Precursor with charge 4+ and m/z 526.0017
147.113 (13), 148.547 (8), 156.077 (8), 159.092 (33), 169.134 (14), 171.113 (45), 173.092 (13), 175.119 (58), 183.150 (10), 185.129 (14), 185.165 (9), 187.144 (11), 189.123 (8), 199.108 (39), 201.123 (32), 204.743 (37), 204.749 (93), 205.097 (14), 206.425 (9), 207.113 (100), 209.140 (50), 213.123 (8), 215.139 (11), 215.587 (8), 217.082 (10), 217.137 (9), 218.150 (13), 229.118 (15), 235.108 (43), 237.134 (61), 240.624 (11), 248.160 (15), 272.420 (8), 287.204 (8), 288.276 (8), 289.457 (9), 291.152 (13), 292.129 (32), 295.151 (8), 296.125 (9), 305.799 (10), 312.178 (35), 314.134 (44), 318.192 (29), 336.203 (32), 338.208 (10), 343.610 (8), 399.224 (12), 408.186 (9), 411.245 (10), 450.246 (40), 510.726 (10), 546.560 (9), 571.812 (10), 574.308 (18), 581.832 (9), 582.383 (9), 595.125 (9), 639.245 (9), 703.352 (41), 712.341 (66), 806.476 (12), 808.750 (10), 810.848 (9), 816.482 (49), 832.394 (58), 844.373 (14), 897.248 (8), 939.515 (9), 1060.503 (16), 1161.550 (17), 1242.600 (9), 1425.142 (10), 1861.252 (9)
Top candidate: HVVNFDMPTDIEEYVHR, probability 99%
PTMs: none
Formula: C93H137N25O29S
Error: +2.0 ppm
Bond coverage: 12 of 16
Observed mass: 2099.978 Da
Interpreted peaks: y1 at 175.119; a2 at 209.140; b2 at 237.134; y2-NH3 at 295.151; internal PTD-H2O at 296.125; y2 at 312.178; internal PTD at 314.134; b3-H2O at 318.192; b3 at 336.203; y6-NH3++ at 408.186; y3 at 411.245; b4 at 450.246; y4 at 574.308; y5 at 703.352; b6 at 712.341; y6 at 832.394; y8 at 1060.503; y9 at 1161.550

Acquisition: The proteins were cleaved with trypsin. Measured on Q Exactive.